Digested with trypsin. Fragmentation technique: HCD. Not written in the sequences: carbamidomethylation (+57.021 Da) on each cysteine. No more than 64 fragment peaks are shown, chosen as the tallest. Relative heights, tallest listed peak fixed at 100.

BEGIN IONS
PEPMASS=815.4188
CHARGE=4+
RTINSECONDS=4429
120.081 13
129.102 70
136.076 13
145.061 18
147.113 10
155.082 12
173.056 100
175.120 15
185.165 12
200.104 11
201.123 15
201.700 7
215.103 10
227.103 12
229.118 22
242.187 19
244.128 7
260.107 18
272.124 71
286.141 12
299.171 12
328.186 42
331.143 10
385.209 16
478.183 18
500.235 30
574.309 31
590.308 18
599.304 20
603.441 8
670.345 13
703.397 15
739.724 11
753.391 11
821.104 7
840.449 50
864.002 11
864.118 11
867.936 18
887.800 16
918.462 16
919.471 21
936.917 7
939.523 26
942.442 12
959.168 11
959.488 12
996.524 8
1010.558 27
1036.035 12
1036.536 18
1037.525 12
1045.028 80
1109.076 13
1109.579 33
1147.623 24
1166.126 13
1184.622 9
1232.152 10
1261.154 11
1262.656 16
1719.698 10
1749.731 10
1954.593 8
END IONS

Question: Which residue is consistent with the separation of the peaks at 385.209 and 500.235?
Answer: The interval measures 115.026 and matches aspartate (D), residue mass 115.027.

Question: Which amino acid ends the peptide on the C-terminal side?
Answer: R = arginine.

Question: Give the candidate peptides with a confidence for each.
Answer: [Carbamyl]-EVLDVAAGMIKPGVTTEEIDHAVHLACIAR (prob. 0.99)

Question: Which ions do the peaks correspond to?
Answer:
175.120: y1
590.308: y5
703.397: y6
840.449: y7
939.523: y8
1010.558: y9
1147.623: y10
574.309: y10^2
1262.656: y11
867.936: y15^2
918.462: y16^2
1045.028: y19^2
1109.076: y20^2
739.724: y20^3
821.104: y22^3
996.524: y28^3
173.056: b1
272.124: b2
385.209: b3
500.235: b4
599.304: b5
670.345: b6
959.488: y17-17^2
1036.035: y19-18^2
145.061: a1
244.128: a2
155.082: int. PG
200.104: int. AAG
201.123: int. VT
215.103: int. DV
229.118: int. LD
242.187: int. IK
260.107: int. AGM
286.141: int. DVA
299.171: int. VAAG
328.186: int. VLD
331.143: int. AAGM
1036.536: y19-18^2 13C
1109.579: y20^2 13C

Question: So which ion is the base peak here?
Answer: m/z: 173.056 | Ion: b1 | Description: the first residue (E), charge 1+

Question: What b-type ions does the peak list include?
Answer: b1, b2, b3, b4, b5 and b6.

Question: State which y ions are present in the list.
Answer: y1, y5, y6, y7, y8, y9, y10, y11, y15, y16, y19, y20, y22 and y28.

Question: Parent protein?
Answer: Methionine aminopeptidase 1 (METAP1, P53582), residues 148 to 177.